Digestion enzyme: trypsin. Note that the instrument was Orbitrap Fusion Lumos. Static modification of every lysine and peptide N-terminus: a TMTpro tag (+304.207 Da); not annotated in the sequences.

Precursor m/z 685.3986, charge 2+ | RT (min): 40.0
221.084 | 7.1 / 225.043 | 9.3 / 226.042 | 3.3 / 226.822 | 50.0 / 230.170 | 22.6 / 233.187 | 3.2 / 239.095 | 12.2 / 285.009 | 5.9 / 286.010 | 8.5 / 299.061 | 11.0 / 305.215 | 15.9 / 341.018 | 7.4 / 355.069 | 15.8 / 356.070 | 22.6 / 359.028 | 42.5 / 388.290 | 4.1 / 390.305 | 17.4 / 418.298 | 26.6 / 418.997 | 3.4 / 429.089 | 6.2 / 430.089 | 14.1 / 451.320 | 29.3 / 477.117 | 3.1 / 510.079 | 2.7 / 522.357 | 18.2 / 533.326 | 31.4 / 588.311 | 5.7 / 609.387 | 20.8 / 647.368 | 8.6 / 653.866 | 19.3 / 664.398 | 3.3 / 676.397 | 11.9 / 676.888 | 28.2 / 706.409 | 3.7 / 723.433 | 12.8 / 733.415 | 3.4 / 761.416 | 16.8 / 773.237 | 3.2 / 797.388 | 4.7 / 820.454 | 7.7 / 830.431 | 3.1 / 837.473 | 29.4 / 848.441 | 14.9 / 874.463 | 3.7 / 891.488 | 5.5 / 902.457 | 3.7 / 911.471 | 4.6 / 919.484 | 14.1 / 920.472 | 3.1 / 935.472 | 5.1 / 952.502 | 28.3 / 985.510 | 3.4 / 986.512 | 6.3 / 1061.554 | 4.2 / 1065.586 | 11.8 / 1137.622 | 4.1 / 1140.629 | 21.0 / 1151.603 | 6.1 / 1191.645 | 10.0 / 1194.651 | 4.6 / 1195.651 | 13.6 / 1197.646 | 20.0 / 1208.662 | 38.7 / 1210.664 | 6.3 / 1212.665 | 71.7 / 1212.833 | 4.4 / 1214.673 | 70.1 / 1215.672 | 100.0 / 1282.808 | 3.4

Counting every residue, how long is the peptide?
7 residues long.

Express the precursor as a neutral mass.
From (m/z − 1.00728) × 2 we get 1368.783 Da.

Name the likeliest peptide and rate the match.
IDNNSAK
Certainty: high

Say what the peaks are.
[(533.326, "b2"), (837.473, "y5"), (451.320, "y1"), (952.502, "y6"), (676.888, "precursor-NH3++"), (418.298, "b1"), (609.387, "y3"), (522.357, "y2"), (390.305, "a1"), (761.416, "b4"), (305.215, "intact tag"), (848.441, "b5"), (919.484, "b6"), (723.433, "y4"), (676.397, "precursor-H2O++"), (647.368, "b3"), (820.454, "y5-NH3"), (891.488, "a6"), (935.472, "y6-NH3"), (902.457, "b6-NH3"), (706.409, "y4-NH3"), (733.415, "a4"), (830.431, "b5-H2O")]

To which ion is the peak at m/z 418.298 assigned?
At m/z 418.298: b1, corresponding to the first residue (I), charge 1+.